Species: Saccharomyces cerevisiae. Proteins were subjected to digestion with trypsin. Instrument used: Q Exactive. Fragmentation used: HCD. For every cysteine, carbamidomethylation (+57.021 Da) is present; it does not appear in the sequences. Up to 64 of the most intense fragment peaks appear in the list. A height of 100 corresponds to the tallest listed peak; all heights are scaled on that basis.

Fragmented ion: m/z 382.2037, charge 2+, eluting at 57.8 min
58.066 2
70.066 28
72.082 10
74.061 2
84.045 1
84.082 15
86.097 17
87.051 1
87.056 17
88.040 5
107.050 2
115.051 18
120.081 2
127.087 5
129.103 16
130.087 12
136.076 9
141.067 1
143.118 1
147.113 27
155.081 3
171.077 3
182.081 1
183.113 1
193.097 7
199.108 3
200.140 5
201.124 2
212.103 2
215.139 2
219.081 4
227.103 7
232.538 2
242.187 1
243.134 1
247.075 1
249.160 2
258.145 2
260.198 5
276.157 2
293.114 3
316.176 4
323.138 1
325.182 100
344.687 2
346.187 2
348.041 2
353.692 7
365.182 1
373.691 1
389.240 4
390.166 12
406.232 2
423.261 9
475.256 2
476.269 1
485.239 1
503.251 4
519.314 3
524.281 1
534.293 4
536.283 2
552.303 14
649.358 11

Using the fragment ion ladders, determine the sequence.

Precursor at m/z 382.2037 and 2+, hence neutral mass 762.393 Da.

y fragments, read from the C-terminus, starting with one water and one proton (19.018):
y1 147.113: +128.095 = K
y2 260.198: +113.085 = L/I
y3 423.261: +163.063 = Y
y4 552.303: +129.042 = E
y5 649.358: +97.055 = P
The gap from the last y ion to the whole peptide (MH+) is 114.04, which corresponds to a mass that would fit N, or G + G

Beginning at a proton (1.007), read the b ions from the N-terminus:
b 115.051: +114.044 = a mass that would fit N, or G + G
b 212.103: +97.052 = P

What the steps support is <gap 114.044>PEYLK; they leave the rest open. L = Leu or Ile.

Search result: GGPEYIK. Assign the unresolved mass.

GG accounts for the 114.044 gap (calc. 114.043).
Its calculated mass is 762.391 Da, and the precursor gives 762.393.

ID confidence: 99%
Peak identities: 70.066 imm(P); 84.045 imm(E-H2O); 84.082 imm(K-NH3); 86.097 imm(L/I); 87.056 a2; 115.051 b2; 127.087 int GP-CO; 129.103 y1-H2O; 130.087 y1-NH3; 136.076 imm(Y); 147.113 y1; 155.081 int GP; 199.108 int PE-CO; 212.103 b3; 227.103 int PE; 242.187 y2-H2O; 260.198 y2; 293.114 int EY; 316.176 y5-H2O(2+); 323.138 b4-H2O; 325.182 y5(2+); 344.687 y6-H2O(2+); 353.692 y6(2+); 373.691 p-NH3(2+); 390.166 int PEY; 406.232 y3-NH3; 423.261 y3; 503.251 int PEYI; 534.293 y4-H2O; 552.303 y4; 649.358 y5